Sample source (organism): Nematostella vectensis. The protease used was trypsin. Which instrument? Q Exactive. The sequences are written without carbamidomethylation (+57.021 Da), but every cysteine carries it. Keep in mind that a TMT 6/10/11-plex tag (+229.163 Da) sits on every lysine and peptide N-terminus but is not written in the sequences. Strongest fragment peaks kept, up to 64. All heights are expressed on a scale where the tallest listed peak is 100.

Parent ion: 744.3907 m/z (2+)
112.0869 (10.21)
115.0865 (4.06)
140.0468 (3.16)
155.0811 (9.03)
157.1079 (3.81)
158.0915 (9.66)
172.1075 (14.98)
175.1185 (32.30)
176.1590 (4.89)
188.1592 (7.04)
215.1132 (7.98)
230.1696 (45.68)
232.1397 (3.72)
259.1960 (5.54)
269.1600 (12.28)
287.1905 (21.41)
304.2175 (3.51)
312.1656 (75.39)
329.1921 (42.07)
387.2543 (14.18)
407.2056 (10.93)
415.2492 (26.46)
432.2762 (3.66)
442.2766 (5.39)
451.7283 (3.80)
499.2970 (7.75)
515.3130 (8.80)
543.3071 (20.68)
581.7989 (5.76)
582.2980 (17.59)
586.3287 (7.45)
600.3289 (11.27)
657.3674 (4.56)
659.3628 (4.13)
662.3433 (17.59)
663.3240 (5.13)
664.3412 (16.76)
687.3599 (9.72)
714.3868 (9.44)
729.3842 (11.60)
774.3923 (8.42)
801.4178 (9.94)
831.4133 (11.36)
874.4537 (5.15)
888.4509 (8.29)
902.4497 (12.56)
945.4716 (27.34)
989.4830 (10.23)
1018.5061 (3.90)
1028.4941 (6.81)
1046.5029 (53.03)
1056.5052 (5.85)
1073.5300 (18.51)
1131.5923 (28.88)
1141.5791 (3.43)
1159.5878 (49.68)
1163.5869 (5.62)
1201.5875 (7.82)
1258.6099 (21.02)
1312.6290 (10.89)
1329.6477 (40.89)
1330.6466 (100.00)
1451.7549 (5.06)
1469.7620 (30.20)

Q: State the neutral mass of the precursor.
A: 1486.767 Da, calculated as (m/z − 1.00728) × 2.

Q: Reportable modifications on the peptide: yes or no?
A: No, none to report.

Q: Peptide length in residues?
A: Residues: 14.

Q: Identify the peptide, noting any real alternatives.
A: GQQGSSGASGLPGR, almost certain

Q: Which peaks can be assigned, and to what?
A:
* 175.1185 = y1
* 232.1397 = y2
* 329.1921 = y3
* 442.2766 = y4
* 499.2970 = y5
* 586.3287 = y6
* 657.3674 = y7
* 714.3868 = y8
* 801.4178 = y9
* 888.4509 = y10
* 945.4716 = y11
* 1073.5300 = y12
* 1201.5875 = y13
* 287.1905 = b1
* 415.2492 = b2
* 543.3071 = b3
* 600.3289 = b4
* 687.3599 = b5
* 774.3923 = b6
* 831.4133 = b7
* 902.4497 = b8
* 989.4830 = b9
* 1046.5029 = b10
* 1159.5878 = b11
* 157.1079 = y1-H2O
* 158.0915 = y1-NH3
* 215.1132 = y2-NH3
* 312.1656 = y3-NH3
* 1056.5052 = y12-NH3
* 1028.4941 = b10-H2O
* 1141.5791 = b11-H2O
* 259.1960 = a1
* 387.2543 = a2
* 515.3130 = a3
* 659.3628 = a5
* 874.4537 = a8
* 1018.5061 = a10
* 1131.5923 = a11
* 155.0811 = int. PG
* 112.0869 = immonium R-NH3
* 230.1696 = cleaved tag